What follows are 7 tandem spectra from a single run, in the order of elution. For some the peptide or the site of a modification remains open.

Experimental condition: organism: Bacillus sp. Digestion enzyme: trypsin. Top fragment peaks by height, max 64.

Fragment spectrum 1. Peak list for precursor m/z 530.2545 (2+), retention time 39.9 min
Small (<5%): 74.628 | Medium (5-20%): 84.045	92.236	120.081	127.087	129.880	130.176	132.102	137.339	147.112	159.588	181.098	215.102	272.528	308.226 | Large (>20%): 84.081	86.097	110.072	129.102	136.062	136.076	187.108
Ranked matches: no reliable match

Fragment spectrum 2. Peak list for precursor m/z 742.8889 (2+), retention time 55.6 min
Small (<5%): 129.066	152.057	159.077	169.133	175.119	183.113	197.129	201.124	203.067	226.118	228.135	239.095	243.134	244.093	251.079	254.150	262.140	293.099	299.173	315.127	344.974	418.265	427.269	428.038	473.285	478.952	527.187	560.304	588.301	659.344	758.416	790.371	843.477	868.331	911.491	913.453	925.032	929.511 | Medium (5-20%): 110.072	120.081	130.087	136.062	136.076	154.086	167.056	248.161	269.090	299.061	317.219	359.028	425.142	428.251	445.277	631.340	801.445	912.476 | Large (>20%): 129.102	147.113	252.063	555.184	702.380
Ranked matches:
1) ADLDAQLVADNIAR (leaning, 70%)
Fragment annotation:
| m/z | ion |
|---|---|
| 159.08 | a2 |
| 175.12 | y1 |
| 473.29 | y4 |
| 588.30 | y5 |
| 659.34 | y6 |
| 758.42 | y7 |

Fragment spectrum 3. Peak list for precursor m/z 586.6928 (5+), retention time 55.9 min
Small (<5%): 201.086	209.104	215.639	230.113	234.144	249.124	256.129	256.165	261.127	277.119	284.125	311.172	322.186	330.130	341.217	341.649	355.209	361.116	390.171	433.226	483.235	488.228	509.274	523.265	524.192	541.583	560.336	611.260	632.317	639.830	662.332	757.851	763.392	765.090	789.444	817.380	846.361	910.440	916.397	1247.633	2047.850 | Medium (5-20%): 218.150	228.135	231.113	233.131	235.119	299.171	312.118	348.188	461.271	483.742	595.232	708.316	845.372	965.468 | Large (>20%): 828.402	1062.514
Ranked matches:
1) EAEFPTGIM(+15.99)LEQHAIAIPHC(+57.02)EAIHAK (fairly confident, 90%)
Calculated monoisotopic mass: 2928.4262 Da | Error: +0.5 ppm | Order taken from the database: E1-A2, F4-I17, C20-I23, A25-K26
Fragment annotation:
| m/z | ion |
|---|---|
| 201.09 | b2 |
| 209.10 | internal HA |
| 218.15 | y2 |
| 233.13 | internal IM(+15.99)-CO |
| 235.12 | internal PH |
| 249.12 | internal EF-CO |
| 256.13 | internal PTG |
| 256.17 | internal AIA |
| 261.13 | internal IM(+15.99) |
| 277.12 | internal EF |
| 312.12 | b3-H2O |
| 322.19 | internal HAI |
| 330.13 | b3 |
| 355.21 | y3 |
| 361.12 | internal C(+57.02)EA |
| 390.17 | internal M(+15.99)LE |
| 483.24 | y8++ |
| 524.19 | internal PHC(+57.02)E |
| 595.23 | internal PHC(+57.02)EA |
| 708.32 | internal PHC(+57.02)EAI |
| 828.40 | y7 |
| 965.47 | y8 |
| 1062.51 | y9 |

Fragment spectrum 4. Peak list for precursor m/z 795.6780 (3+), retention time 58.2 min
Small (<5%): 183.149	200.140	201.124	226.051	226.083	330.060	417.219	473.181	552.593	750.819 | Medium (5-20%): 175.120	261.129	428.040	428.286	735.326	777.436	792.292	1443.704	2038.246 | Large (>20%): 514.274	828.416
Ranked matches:
1) DYHDNFTTFSAEEWQPQNR (fairly confident, 90%)
Calculated monoisotopic mass: 2384.0094 Da | Error: +1.2 ppm | Order taken from the database: D1-F6, T7-E13, W14-Q15, Q17-N18
Fragment annotation:
| m/z | ion |
|---|---|
| 175.12 | y1 |
| 417.22 | y3 |
| 514.27 | y4 |
| 792.29 | b6 |
| 828.42 | y6 |

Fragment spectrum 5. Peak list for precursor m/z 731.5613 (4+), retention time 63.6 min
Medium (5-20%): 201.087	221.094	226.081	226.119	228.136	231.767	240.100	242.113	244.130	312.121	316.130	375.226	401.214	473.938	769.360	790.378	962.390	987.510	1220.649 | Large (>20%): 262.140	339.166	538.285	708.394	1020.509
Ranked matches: unassigned

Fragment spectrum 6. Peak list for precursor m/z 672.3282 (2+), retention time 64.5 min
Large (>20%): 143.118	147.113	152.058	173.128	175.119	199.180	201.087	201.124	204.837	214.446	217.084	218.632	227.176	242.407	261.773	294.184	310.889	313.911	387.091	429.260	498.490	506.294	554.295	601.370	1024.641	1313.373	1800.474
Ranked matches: not identified

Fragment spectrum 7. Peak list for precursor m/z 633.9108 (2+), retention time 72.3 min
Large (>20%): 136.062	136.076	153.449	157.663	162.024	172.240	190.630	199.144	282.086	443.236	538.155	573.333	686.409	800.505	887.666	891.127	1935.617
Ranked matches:
1) VVVGLLLGEVIR (fairly confident, 85%)
Calculated monoisotopic mass: 1265.8071 Da | Error: -0.0 ppm | Order taken from the database: V3-L6, G8-R12
Fragment annotation:
| m/z | ion |
|---|---|
| 199.14 | b2 |
| 573.33 | y5 |
| 686.41 | y6 |